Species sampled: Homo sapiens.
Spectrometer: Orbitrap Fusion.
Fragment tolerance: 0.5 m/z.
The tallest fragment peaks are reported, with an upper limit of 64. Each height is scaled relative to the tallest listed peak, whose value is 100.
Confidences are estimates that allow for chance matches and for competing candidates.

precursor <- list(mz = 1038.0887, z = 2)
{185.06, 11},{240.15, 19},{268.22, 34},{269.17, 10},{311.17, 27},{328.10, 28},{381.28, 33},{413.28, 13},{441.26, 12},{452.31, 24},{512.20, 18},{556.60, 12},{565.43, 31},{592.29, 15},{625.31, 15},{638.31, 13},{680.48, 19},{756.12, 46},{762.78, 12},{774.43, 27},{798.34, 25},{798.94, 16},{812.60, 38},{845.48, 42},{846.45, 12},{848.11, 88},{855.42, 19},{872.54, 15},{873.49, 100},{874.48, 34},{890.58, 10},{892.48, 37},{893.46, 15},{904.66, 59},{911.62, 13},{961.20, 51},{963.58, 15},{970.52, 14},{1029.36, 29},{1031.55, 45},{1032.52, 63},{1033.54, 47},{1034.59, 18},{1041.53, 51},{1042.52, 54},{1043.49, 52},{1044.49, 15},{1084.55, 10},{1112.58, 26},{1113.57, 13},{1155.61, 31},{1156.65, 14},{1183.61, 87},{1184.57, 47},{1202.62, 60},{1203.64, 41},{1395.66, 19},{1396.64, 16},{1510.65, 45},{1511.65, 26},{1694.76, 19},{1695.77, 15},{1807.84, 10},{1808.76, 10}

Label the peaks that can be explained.
y2+ 268.22 | y3+ 381.28 | y4+ 452.31 | y5+ 565.43 | b12++ 592.29 | y6+ 680.48 | b15++ 756.12 | b7+ 774.43 | b16++ 812.60 | a8+ 845.48 | b17++ 848.11 | b8-H2O+ 855.42 | b8+ 873.49 | b8+ iso1 874.48 | y8+ 892.48 | y8+ iso1 893.46 | b18++ 904.66 | b19++ or y19-H2O++ 961.20 | y9+ 963.58 | b9+ 970.52 | precursor-H2O++ 1029.36 | y10+ 1034.59 | b10+ 1041.53 | a11+ 1084.55 | b11+ 1112.58 | b11+ iso1 1113.57 | b12+ 1183.61 | b12+ iso1 1184.57 | y12+ 1202.62 | y12+ iso1 1203.64 | b14+ 1395.66 | b14+ iso1 1396.64 | b15+ 1510.65 | b15+ iso1 1511.65 | b17+ 1694.76 | b17+ iso1 1695.77 | b18+ 1807.84 | b18+ iso1 1808.76

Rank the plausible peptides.
  K[+8.0142]R[+10.0083]EEAAAVPAAAPDDLALLK[+8.0142] - 0.99

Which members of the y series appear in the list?
y2, y3, y4, y5, y6, y8, y9, y10 and y12.

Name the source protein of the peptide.
Protein LYRIC (MTDH, Q86UE4), residues 88 to 107.